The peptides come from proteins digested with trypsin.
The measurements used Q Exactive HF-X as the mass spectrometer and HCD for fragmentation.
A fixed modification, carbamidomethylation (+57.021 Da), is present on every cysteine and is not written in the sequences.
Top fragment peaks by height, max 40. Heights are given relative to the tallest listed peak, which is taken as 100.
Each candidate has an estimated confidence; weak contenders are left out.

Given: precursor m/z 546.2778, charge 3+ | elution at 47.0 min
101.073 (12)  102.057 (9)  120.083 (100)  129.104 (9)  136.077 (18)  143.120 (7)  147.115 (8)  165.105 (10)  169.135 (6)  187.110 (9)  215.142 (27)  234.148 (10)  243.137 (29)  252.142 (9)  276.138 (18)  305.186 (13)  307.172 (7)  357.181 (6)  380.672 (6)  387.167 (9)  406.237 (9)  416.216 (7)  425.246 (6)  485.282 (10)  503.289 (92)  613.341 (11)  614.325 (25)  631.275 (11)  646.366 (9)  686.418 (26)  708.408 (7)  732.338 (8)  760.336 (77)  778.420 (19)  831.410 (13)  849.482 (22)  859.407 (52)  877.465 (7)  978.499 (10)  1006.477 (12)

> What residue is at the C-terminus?
Lysine, K.

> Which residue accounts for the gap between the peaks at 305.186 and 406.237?
Observed difference: 101.051. Matching residue: threonine (T). Residue mass: 101.048.

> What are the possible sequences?
#1 DDRPFEVFQPTASK (99%)

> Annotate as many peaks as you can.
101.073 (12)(imm Q)  102.057 (9)(imm E)  120.083 (100)(imm F)  129.104 (9)(y(1)-H2O)  136.077 (18)(unknown)  143.120 (7)(unknown)  147.115 (8)(y(1))  165.105 (10)(unknown)  169.135 (6)(unknown)  187.110 (9)(unknown)  215.142 (27)(unknown)  234.148 (10)(y(2))  243.137 (29)(unknown)  252.142 (9)(unknown)  276.138 (18)(internal-FQ)  305.186 (13)(y(3))  307.172 (7)(y(6)-H2O++)  357.181 (6)(internal-PTAS)  380.672 (6)(b(6)++)  387.167 (9)(b(3))  406.237 (9)(y(4))  416.216 (7)(unknown)  425.246 (6)(unknown)  485.282 (10)(y(5)-H2O)  503.289 (92)(y(5))  613.341 (11)(y(6)-H2O)  614.325 (25)(y(6)-NH3)  631.275 (11)(unknown)  646.366 (9)(unknown)  686.418 (26)(unknown)  708.408 (7)(unknown)  732.338 (8)(a(6))  760.336 (77)(b(6))  778.420 (19)(y(7))  831.410 (13)(a(7))  849.482 (22)(unknown)  859.407 (52)(b(7))  877.465 (7)(unknown)  978.499 (10)(unknown)  1006.477 (12)(b(8))